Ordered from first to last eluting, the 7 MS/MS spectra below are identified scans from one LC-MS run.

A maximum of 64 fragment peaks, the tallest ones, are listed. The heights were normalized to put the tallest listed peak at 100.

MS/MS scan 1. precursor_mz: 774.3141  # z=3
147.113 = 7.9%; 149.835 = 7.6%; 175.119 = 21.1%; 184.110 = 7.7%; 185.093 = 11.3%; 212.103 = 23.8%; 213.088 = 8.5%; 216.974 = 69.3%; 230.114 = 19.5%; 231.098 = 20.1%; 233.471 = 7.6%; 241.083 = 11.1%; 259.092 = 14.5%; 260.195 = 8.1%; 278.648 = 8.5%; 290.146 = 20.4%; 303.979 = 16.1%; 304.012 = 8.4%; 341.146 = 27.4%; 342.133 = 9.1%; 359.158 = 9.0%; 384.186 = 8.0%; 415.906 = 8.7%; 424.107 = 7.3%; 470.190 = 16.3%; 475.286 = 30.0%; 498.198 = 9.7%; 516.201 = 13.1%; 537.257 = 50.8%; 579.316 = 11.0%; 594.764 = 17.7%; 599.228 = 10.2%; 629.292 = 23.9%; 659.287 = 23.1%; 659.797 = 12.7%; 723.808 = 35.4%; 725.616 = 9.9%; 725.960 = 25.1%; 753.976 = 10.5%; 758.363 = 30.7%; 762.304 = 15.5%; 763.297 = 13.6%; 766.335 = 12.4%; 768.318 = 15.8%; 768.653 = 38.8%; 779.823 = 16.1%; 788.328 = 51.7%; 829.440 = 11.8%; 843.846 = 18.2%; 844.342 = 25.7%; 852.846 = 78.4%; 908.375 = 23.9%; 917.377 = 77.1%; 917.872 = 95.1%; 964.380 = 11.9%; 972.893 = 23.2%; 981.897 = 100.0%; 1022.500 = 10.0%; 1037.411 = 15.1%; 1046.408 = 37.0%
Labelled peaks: 175.12 y1, 290.15 y2, 537.26 y9^2, 594.76 y10^2, 659.29 y11^2, 723.81 y12^2, 788.33 y13^2, 852.85 y14^2, 917.38 y15^2, 981.90 y16^2, 1046.41 y17^2, 230.11 b3, 359.16 b4, 779.82 y13-17^2, 843.85 y14-18^2, 844.34 y14-17^2, 908.38 y15-18^2, 972.89 y16-18^2, 1037.41 y17-18^2, 212.10 b3-18, 341.15 b4-18, 470.19 b5-18, 599.23 b6-18, 768.32 parent-18^3, 768.65 parent-17^3, 213.09 TE-18 internal, 231.10 TE internal, 241.08 EE-18 internal, 259.09 EE internal, 917.87 y15^2+i
Putative peptide: AGTEEEEEEEDGNRETPEDR, probability 0.99

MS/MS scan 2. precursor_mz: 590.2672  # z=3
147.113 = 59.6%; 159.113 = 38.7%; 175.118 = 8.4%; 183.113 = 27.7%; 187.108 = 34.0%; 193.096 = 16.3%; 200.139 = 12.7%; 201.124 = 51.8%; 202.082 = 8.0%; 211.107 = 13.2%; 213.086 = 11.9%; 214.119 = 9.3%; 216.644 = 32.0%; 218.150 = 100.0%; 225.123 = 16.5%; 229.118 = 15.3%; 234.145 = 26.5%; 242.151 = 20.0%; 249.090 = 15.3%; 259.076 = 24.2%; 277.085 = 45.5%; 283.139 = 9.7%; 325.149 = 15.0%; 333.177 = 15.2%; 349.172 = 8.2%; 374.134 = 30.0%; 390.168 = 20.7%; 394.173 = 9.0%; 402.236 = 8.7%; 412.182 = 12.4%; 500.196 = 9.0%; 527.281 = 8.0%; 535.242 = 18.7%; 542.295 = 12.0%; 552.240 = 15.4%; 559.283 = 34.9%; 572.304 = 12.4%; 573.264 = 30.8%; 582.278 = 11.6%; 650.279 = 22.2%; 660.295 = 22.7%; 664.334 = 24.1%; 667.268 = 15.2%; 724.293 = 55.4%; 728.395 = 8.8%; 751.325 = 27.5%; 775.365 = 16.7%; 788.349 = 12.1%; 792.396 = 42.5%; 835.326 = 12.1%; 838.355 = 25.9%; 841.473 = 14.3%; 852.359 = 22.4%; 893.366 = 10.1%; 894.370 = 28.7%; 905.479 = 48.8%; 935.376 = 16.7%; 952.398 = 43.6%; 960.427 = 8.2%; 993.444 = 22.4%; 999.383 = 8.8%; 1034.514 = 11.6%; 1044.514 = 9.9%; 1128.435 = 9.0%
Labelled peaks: 175.12 y1, 552.24 y4, 667.27 y5, 724.29 y6, 852.36 y7, 999.38 y8, 500.20 y8^2, 1128.44 y9, 242.15 b2, 542.30 b6, 660.30 y6-64, 788.35 y7-64, 835.33 y7-17, 225.12 b2-17
Putative peptide: IQGGSVVEM[Oxidation]QGDEM[Oxidation]TR, probability 0.90
Probable second peptide in the scan: EVNSTDWDSK, charge 2, m/z 590.76; its peaks: 147.11 y1, 229.12 b2, 234.15 y2, 349.17 y3, 650.28 y5, 751.33 y6, 838.36 y7, 952.40 y8

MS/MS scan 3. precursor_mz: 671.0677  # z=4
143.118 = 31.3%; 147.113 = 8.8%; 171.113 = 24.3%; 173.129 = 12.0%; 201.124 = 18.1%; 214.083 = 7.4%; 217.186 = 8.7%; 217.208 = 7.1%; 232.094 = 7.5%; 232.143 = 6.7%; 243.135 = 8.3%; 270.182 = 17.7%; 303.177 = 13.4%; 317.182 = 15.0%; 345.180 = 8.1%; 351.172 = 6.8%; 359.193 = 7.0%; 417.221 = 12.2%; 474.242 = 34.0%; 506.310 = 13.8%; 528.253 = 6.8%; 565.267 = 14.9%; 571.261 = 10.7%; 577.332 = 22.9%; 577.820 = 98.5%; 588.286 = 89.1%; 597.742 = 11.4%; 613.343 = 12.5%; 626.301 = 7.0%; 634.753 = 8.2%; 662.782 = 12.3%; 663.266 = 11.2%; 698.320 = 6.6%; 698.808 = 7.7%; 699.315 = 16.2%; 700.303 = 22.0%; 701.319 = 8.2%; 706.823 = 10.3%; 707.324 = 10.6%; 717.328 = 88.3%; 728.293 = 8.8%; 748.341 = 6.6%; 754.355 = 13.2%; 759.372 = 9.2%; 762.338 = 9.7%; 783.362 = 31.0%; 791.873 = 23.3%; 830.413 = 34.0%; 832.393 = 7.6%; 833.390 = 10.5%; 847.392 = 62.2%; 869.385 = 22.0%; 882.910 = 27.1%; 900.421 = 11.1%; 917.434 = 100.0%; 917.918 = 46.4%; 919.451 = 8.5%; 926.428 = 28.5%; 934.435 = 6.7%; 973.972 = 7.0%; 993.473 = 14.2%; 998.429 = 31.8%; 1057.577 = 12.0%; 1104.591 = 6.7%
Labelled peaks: 232.14 y2, 303.18 y3, 417.22 y4, 474.24 y5, 588.29 y6, 717.33 y7, 830.41 y8, 171.11 b2, 270.18 b3, 506.31 b5, 993.47 b10, 783.36 b16^2, 847.39 b17^2, 565.27 b17^3, 882.91 b18^2, 926.43 b19^2, 571.26 y6-17, 699.32 y7-18, 700.30 y7-17, 900.42 y9-17, 917.92 b19-17^2, 973.97 b20-18^2, 143.12 a2, 173.13 SL-28 internal, 201.12 SL internal, 243.14 LE internal
Putative peptide: AVVVHAGEDDMGRGGNQASLENGNAGR, probability 0.99

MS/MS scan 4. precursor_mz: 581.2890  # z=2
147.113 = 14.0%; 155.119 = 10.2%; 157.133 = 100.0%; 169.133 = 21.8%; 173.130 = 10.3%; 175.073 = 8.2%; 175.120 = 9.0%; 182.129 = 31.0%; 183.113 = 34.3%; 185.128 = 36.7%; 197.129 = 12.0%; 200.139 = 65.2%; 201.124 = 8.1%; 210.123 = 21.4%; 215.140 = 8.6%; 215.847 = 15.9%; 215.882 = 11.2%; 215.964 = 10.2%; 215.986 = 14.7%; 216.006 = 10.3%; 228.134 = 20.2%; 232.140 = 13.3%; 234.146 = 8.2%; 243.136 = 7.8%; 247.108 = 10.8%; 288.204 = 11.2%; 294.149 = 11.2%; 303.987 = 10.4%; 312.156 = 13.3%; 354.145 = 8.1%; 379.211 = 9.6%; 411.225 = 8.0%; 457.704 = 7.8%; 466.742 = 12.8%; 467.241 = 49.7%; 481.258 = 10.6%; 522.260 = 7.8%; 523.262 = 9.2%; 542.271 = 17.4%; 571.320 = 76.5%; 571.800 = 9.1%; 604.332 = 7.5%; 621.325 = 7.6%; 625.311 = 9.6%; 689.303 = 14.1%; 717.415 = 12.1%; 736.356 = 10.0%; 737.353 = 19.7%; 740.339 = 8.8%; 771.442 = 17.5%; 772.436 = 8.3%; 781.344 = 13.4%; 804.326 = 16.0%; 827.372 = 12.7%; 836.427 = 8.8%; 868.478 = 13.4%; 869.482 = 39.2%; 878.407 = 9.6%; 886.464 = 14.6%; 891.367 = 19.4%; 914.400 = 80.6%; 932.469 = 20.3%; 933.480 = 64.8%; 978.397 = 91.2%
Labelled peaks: 175.12 y1, 288.20 y2, 571.32 y5, 771.44 y7, 886.46 y8, 175.07 b2
Putative peptide: SSTDSLPGELR, probability 0.90
Probable second peptide in the scan: AISSDM[Oxidation]YFGR, charge 2, m/z 581.76; its peaks: 185.13 b2, 232.14 y2, 379.21 y3, 542.27 y4, 891.37 y7, 978.40 y8

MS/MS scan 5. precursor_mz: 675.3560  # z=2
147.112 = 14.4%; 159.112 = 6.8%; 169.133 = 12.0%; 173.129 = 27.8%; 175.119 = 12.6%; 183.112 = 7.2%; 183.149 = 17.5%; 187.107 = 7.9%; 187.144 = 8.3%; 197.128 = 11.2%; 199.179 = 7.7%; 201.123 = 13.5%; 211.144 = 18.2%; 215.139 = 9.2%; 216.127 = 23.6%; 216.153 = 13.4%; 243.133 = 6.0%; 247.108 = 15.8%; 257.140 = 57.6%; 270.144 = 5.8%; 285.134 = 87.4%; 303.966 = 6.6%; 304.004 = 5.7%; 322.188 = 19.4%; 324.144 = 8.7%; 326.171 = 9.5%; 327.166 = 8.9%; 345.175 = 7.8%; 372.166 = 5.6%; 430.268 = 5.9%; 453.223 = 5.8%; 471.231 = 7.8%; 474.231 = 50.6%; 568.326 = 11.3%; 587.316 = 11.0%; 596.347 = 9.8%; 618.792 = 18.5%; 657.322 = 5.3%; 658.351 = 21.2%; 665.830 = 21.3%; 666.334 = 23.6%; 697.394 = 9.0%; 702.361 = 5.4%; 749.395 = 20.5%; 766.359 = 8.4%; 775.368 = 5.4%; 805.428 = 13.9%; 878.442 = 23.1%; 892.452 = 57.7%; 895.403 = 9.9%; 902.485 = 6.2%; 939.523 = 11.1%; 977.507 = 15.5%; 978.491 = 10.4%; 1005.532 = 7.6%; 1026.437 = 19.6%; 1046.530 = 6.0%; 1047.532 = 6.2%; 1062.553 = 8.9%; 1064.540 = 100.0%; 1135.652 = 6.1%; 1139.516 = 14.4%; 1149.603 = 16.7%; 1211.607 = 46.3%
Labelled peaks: 175.12 y1, 474.23 y4, 587.32 y5, 658.35 y6, 805.43 y7, 892.45 y8, 1005.53 y9, 1062.55 y10, 1149.60 y11, 201.12 b2, 345.18 b4, 183.11 b2-18, 270.14 b3-18, 327.17 b4-18, 173.13 a2
Putative peptide: VTSGISFAIPSDR, probability 0.99

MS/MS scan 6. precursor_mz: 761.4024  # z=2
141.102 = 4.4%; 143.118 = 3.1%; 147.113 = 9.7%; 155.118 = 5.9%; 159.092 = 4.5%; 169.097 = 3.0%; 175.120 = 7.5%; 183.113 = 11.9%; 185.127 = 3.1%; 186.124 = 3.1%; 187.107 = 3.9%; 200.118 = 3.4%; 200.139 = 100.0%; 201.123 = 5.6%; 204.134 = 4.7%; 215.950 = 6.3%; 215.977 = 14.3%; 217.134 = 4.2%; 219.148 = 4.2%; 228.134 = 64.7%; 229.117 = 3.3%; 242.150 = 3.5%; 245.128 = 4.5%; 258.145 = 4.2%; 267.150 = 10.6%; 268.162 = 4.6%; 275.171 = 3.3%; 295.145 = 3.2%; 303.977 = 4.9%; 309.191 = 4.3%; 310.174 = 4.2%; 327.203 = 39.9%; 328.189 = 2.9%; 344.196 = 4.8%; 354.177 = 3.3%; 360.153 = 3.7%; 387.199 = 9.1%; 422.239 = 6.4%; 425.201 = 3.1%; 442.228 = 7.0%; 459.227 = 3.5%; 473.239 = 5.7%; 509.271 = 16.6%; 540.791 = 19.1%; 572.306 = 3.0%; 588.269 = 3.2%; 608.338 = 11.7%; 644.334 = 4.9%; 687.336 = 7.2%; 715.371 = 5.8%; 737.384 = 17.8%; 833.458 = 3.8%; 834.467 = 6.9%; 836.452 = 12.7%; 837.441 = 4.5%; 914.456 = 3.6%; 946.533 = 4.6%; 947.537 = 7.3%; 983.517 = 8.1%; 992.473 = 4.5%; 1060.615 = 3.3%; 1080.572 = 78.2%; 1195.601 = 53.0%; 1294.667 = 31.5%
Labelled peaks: 147.11 y1, 204.13 y2, 275.17 y3, 422.24 y4, 509.27 y5, 608.34 y6, 737.38 y7, 836.45 y8, 983.52 y9, 1080.57 y10, 540.79 y10^2, 1195.60 y11, 1294.67 y12, 228.13 b2, 327.20 b3, 442.23 b4, 914.46 b8, 186.12 y2-18, 187.11 y2-17, 258.15 y3-17, 309.19 b3-18, 310.17 b3-17, 425.20 b4-17, 200.14 a2, 201.12 VE-28 internal, 217.13 PF-28 internal, 229.12 VE internal, 245.13 PF internal, 328.19 LVD internal, 344.20 PFV internal, 360.15 DPF internal, 459.23 VDPF internal, 473.24 PFVE internal, 572.31 PFVEV internal
Putative peptide: NLVDPFVEVSFAGK, probability 0.99

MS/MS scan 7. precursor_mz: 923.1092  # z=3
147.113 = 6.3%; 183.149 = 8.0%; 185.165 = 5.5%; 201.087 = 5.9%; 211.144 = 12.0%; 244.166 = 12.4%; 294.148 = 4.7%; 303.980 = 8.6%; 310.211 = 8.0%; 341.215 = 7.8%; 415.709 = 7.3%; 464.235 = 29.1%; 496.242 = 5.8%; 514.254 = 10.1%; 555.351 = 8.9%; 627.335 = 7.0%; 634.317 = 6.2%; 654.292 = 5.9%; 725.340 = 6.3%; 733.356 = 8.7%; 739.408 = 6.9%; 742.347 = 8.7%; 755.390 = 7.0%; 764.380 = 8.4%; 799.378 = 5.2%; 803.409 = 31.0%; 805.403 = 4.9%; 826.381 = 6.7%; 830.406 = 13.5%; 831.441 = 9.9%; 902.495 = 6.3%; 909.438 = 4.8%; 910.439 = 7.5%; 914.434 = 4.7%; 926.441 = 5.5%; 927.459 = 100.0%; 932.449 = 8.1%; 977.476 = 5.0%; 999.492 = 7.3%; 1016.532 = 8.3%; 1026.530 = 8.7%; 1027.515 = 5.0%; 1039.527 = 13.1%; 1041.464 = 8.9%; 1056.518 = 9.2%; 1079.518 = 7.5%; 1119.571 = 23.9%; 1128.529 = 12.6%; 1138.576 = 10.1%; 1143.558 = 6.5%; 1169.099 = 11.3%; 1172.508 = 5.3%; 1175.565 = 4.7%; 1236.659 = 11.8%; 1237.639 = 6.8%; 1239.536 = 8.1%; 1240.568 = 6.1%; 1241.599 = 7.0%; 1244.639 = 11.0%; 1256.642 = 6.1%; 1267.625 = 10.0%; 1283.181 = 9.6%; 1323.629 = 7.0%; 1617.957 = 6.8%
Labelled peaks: 147.11 y1, 294.15 y2, 654.29 y5, 725.34 y6, 826.38 y7, 1041.46 y9, 1172.51 y10, 926.44 b9, 1039.53 b10, 1138.58 b11, 1267.63 b12, 634.32 b12^2, 977.48 y9-64, 742.35 y14-17^2, 1128.53 b22-18^2
Putative peptide: FEALAAHDALVELSGAMNTTAC[Carbamidomethyl]SLM[Oxidation]K, probability 0.90

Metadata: This sample is of Bos taurus origin. The sample: material: testes parenchyma. Enzyme used for proteolysis: trypsin. The measurements used Q Exactive as the mass spectrometer and HCD for fragmentation.